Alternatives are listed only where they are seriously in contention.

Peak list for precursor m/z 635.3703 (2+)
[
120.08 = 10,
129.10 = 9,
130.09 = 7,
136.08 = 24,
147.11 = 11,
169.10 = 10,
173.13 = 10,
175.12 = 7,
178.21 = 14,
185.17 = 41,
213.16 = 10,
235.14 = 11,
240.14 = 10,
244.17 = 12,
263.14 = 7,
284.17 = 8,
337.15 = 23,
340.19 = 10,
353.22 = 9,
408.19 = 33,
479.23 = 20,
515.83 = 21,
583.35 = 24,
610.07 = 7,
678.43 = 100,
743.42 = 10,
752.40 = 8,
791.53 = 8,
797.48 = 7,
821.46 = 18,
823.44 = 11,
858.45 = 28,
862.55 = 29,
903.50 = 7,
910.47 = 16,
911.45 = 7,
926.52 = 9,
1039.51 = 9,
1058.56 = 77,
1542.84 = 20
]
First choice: [Gln->pyro-Glu]-QQPAALPLALHK (confidence 99%)
PTMs: cyclisation to pyroglutamate on the N-terminus
Monoisotopic mass: 1268.7241 Da
Error: +1.5 ppm
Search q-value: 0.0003
Protein: Phosphatidylinositol 4-phosphate 3-kinase C2 domain-containing subunit alpha isoform X1 (LOC113507614, A0A7E5X1F8)
Residues: 1203-1214
Taxon: Trichoplusia ni
Stretches of unproven order: Q1-Q2, P7-L10
Peaks accounted for: 129.10: y1-H2O; 130.09: y1-NH3; 147.11: y1; 240.14: internal PAA; 284.17: y2; 337.15: b3; 353.22: internal PAAL; 408.19: b4; 479.23: b5; 515.83: y10++; 678.43: y6; 791.53: y7; 862.55: y8

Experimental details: The study's record names Spodoptera frugiperda and Trichoplusia ni. Experimental condition: strain: High Five; material: cells; extract: tryptic peptides, high pH reversed-phase prefractionated; method: MaxQuant Andromeda peak list, HCD FTMS. The enzyme used for digestion was trypsin. Fragment m/z values are singly charged equivalents where a charge could be assigned, and as recorded otherwise.